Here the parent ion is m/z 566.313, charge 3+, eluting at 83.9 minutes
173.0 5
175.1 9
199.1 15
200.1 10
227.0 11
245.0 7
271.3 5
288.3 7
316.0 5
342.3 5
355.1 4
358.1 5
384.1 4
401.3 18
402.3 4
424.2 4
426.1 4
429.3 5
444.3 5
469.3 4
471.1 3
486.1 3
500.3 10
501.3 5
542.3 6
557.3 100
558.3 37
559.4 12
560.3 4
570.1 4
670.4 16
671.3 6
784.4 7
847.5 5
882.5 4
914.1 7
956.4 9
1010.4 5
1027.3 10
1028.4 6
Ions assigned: 175.1 -> y1, 199.1 -> a2, 227.0 -> b2, 288.3 -> y2, 342.3 -> b3, 401.3 -> y3, 402.3 -> y3 isotope, 471.1 -> b4, 500.3 -> y4, 542.3 -> b5, 557.3 -> y5, 558.3 -> y5 isotope, 670.4 -> y6 or b6, 784.4 -> y7, 956.4 -> y9, 1027.3 -> b10 or y10
Matches:
1) LLDEAQAGDNIGVLLR (0.99)
Modifications: none | Theoretical neutral mass: 1695.9155 Da | Intensity explained: 68% | Backbone bonds with an ion: 11 of 15 | Protein's organism: Filifactor alocis | Neutral mass: 1695.917 Da

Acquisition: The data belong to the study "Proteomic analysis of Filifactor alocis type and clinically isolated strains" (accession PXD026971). This sample is of Filifactor alocis origin. Sample conditions: material: cells; medium: fastidious anaerobe agar; time: 3 days; extract: tryptic digest (PreOmics iST). The peptides result from digestion with trypsin. MS2 spectra: HCD, acquired on Orbitrap Fusion. Fragment m/z values are accurate only to about 0.5.